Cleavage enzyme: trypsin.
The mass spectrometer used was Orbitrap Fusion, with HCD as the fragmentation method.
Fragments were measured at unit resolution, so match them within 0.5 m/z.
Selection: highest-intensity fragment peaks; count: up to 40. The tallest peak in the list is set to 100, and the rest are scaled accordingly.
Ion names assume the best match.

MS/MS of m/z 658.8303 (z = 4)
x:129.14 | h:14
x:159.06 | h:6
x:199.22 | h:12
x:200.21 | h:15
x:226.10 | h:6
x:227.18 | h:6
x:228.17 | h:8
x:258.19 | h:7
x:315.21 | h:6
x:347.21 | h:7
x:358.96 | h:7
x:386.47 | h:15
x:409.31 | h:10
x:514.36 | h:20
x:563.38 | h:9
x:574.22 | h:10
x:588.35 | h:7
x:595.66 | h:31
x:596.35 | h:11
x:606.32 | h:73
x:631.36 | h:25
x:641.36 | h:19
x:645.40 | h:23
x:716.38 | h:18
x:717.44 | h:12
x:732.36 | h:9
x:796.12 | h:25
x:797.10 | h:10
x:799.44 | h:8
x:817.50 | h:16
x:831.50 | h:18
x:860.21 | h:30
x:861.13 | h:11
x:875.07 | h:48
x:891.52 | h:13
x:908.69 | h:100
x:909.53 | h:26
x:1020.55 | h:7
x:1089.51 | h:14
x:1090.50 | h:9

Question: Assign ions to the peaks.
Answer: [(129.14, "y1-H2O+"), (159.06, "W immonium"), (200.21, "b2+"), (258.19, "y2-H2O+"), (347.21, "y3+"), (358.96, "b7++"), (409.31, "b8++"), (514.36, "b5+"), (588.35, "y5+"), (645.40, "b6+"), (716.38, "b7+"), (717.44, "y6+"), (796.12, "y13++"), (799.44, "b8-H2O+"), (817.50, "b8+"), (831.50, "y14++"), (860.21, "y15++"), (891.52, "y8+"), (908.69, "y16++"), (1020.55, "y9+")]

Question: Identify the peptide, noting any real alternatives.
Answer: KASVQMATPGAWKQQESSEQLAEK
Certainty: firm, 99%

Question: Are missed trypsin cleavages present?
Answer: Missed sites: 2, after K1 and K13.

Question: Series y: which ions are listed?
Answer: y3, y5, y6, y8, y9, y13, y14, y15 and y16.

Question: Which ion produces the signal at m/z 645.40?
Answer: m/z 645.40: b6+, the first 6 residues (KASVQM), charge 1+.

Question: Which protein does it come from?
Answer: Supervillin (Svil, Q8K4L3), residues 1029 to 1052.